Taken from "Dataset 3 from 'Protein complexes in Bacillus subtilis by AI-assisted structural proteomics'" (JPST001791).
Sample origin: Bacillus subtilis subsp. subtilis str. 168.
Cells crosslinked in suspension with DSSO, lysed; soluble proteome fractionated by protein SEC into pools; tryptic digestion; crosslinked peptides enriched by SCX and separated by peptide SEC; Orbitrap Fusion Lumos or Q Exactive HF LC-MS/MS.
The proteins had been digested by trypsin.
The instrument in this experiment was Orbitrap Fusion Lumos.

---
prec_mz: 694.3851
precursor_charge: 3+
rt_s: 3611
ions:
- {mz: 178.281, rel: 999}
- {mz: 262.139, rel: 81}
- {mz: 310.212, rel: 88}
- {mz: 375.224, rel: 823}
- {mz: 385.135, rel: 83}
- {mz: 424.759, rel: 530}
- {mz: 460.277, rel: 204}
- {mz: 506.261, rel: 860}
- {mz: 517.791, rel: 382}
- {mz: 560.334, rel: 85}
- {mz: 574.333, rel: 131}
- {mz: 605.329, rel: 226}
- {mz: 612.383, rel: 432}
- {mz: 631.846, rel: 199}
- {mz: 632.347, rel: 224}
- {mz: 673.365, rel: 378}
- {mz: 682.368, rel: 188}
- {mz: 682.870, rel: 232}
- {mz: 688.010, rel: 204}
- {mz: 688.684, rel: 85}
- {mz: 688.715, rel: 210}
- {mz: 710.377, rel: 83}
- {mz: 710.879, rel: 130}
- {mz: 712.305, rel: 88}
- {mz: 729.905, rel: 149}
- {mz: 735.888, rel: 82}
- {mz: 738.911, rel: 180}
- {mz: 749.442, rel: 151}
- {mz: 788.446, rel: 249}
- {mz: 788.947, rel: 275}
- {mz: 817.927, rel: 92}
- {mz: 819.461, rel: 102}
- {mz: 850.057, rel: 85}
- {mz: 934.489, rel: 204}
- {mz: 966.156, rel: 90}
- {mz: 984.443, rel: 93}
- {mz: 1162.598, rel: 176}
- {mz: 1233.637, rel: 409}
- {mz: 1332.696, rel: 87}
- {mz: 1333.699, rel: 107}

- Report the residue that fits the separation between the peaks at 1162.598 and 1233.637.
  Taking the difference yields 71.039, in agreement with alanine (A), residue mass 71.037.

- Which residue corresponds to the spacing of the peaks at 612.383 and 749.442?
  Difference 137.059, in line with histidine (H) (residue mass 137.059).

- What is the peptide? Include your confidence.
  RTIGLAHVADLDTIVPFDK
How sure: 0.99

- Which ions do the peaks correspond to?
  262.139 y2; 506.261 y4; 605.329 y5; 819.461 y7; 934.489 y8; 1162.598 y10; 1233.637 y11; 1332.696 y12; 612.383 b6; 749.442 b7; 375.224 b7²⁺; 424.759 b8²⁺; 460.277 b9²⁺; 517.791 b10²⁺; 574.333 b11²⁺; 631.846 b12²⁺; 682.368 b13²⁺; 738.911 b14²⁺; 788.446 b15²⁺; 673.365 b13-H2O²⁺; 729.905 b14-H2O²⁺; 688.715 precursor-NH3³⁺; 310.212 IVP internal; 632.347 b12²⁺ 13C; 682.870 b13²⁺ 13C; 788.947 b15²⁺ 13C; 1333.699 y12 13C

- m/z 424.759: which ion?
  m/z 424.759 is assigned as b8²⁺, that is, the first 8 residues (RTIGLAHV), charge 2+.

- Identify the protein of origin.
  Methylthioribose kinase (mtnK, O31663), residues 341 to 359.

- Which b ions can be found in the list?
  b6, b7, b8, b9, b10, b11, b12, b13, b14 and b15.